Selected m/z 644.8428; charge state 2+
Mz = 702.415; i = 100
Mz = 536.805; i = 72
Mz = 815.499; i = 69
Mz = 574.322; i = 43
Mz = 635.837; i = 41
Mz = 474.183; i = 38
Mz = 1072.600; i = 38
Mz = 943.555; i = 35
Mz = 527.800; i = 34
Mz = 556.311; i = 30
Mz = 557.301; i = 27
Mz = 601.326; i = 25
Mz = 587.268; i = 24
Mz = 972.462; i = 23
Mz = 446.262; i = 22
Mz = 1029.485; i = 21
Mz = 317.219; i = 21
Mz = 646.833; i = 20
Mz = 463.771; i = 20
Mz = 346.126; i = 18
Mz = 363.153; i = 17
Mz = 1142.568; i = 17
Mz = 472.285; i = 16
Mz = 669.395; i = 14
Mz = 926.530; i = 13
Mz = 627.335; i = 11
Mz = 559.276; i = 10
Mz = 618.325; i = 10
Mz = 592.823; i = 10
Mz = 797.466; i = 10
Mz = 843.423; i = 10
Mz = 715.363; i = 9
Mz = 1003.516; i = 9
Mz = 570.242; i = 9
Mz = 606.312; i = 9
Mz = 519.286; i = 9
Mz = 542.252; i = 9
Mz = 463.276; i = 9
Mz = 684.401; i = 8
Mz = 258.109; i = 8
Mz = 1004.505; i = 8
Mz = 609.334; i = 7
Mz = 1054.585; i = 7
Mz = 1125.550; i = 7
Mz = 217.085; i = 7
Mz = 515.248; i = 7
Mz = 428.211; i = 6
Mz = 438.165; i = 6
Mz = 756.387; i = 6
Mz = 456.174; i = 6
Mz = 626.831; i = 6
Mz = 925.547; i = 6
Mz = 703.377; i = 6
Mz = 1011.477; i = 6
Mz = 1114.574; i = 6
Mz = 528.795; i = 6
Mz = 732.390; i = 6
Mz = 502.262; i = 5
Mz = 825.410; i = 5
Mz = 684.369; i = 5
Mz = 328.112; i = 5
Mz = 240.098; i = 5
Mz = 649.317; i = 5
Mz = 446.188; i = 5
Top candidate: SEEQLKQEGIK - very high
PTMs: none | Elemental formula: C54H93N15O21 | Calculated mass: 1287.6670 Da | Intensity explained: 79% | Backbone bonds with an ion: 10 of 10 | Observed mass: 1287.671 Da
Peak labels: 702.415 = y6, 536.805 = y9^2+, 815.499 = y7, 574.322 = y5, 635.837 = p-18^2+, 474.183 = b4, 1072.600 = y9, 943.555 = y8, 527.800 = y9-18^2+, 556.311 = y5-18, 601.326 = y10^2+, 587.268 = b5, 972.462 = b8, 446.262 = y4, 1029.485 = b9, 317.219 = y3, 463.771 = y8-17^2+, 346.126 = b3, 1142.568 = b10, 472.285 = y8^2+, 926.530 = y8-17, 559.276 = a5, 843.423 = b7, 715.363 = b6, 570.242 = b5-17, 463.276 = y8-18^2+, 684.401 = y6-18, 258.109 = int. EQ, 1054.585 = y9-18, 1125.550 = b10-17, 217.085 = b2, 515.248 = b9^2+, 456.174 = b4-18, 925.547 = y8-18, 1011.477 = b9-18, 1114.574 = a10, 825.410 = b7-18, 328.112 = b3-18, 240.098 = int. EQ-18, 446.188 = a4

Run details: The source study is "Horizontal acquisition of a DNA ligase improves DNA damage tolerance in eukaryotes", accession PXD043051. The sample under study is from Adineta vaga. Proteins were digested with trypsin. The mass spectrometer was timsTOF Pro.